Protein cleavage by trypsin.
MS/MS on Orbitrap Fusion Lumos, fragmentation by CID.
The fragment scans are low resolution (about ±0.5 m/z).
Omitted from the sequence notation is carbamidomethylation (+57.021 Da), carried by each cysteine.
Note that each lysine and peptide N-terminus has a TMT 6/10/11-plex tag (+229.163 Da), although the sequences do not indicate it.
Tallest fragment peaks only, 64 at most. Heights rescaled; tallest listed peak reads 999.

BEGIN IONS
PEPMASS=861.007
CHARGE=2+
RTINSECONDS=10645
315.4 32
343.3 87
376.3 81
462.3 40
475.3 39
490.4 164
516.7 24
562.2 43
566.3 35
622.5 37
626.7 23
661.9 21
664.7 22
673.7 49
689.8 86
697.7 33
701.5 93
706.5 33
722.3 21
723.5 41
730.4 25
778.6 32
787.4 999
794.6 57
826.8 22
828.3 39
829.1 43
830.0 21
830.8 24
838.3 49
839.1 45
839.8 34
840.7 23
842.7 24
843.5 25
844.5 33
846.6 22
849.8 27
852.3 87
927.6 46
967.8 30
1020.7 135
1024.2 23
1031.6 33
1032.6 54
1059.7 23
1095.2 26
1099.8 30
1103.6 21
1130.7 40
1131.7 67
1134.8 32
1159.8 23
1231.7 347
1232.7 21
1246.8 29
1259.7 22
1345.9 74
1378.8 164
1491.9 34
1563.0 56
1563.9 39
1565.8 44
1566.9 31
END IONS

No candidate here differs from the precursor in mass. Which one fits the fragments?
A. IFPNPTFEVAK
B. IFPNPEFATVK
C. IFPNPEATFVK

Candidate C: IFPNPEATFVK. Matched b and y ions: 11 for A, 15 for B and 18 for C.

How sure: 99%
Ion assignments: 315.4 (a1), 343.3 (b1), 376.3 (y1), 475.3 (y2), 490.4 (b2), 622.5 (y3), 689.8 (y10(2+)), 701.5 (b4), 706.5 (y4-NH3), 723.5 (y4), 794.6 (y5), 852.3 (prec-H2O(2+)), 927.6 (b6), 1020.7 (y7), 1099.8 (b8), 1134.8 (y8), 1231.7 (y9), 1232.7 (y9+i), 1246.8 (b9), 1345.9 (b10), 1378.8 (y10)